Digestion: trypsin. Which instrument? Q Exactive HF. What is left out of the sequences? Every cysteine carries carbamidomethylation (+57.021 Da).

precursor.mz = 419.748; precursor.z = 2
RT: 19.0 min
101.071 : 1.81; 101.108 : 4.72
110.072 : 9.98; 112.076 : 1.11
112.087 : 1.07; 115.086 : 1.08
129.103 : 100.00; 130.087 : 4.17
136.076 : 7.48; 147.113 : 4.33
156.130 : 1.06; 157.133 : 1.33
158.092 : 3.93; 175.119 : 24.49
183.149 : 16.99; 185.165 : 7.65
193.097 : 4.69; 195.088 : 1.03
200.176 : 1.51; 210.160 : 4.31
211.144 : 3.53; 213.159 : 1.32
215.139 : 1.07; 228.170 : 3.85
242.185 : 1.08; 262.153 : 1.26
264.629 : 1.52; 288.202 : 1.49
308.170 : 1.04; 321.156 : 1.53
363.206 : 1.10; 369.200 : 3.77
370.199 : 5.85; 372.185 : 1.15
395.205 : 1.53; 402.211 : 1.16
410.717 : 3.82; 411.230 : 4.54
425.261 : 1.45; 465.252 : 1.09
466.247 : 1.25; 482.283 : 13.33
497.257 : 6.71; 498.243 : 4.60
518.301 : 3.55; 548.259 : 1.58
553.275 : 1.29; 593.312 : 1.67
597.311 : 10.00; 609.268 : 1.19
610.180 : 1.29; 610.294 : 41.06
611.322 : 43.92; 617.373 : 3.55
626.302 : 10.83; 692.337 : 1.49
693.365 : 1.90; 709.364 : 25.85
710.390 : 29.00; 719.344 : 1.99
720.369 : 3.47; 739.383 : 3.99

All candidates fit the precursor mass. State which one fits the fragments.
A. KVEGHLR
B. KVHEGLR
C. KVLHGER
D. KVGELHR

(A)

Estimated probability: 0.99
Peak identities: a1+ (101.108) | Imm-H (110.072) | Imm-R-NH3 (112.087) | y1-NH3+ (158.092) | y1+ (175.119) | a2+ (200.176) | b2-H2O+ (210.160) | b2-NH3+ (211.144) | b2+ (228.170) | y2+ (288.202) | int GHL (308.170) | precursor-NH3++ (411.230) | y3+ (425.261) | y4-NH3+ (465.252) | y4+ (482.283) | y5-H2O+ (593.312) | y5+ (611.322) | y6-NH3+ (693.365) | y6+ (710.390)